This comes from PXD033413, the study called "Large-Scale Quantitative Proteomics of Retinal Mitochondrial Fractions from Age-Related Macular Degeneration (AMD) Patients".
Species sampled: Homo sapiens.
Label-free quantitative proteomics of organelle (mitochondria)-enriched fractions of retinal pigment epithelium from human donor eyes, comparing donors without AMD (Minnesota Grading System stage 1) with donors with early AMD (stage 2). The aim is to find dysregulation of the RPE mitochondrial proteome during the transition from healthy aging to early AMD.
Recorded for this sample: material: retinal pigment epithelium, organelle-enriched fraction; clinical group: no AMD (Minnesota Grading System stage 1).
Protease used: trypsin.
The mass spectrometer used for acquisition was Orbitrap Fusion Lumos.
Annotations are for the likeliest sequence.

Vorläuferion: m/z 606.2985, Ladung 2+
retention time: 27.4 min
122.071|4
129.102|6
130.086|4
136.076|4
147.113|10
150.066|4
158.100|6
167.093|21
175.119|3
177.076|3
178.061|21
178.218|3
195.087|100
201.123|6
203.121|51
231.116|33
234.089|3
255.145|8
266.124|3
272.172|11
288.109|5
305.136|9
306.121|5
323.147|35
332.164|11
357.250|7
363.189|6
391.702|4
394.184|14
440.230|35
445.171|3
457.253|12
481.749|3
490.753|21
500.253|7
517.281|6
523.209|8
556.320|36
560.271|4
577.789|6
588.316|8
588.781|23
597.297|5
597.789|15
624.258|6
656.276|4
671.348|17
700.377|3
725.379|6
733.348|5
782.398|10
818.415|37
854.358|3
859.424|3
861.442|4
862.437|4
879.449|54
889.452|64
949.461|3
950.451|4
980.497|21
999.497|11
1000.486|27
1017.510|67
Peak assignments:
y1+: 175.119
y2+: 272.172
y4+: 457.253
y5+: 556.320
y6+: 671.348
y7+: 818.415
y8+: 889.452
y9+: 1017.510
y10++: 577.789
b2+: 195.087
b3+: 323.147
b4+: 394.184
b6+: 656.276
y2-NH3+: 255.145
y4-NH3+: 440.230
y9-H2O+: 999.497
y9-NH3+: 1000.486
y9-H2O++: 500.253
b2-H2O+: 177.076
b3-H2O+: 305.136
b3-NH3+: 306.121
a2+: 167.093
parent-H2O++: 597.297
parent-NH3++: 597.789
int(HQ): 266.124
Suggested sequence: GHQAFDVGQPR
Match probability: 0.99
Alternative assignments: n/a
PTMs: none
Elemental formula: C52H78N18O16
Intensity explained: 59%
Bond coverage: 9 of 10
From protein: Cation-independent mannose-6-phosphate receptor (IGF2R, P11717)
Organism: Homo sapiens
Order taken from the database: G8-Q9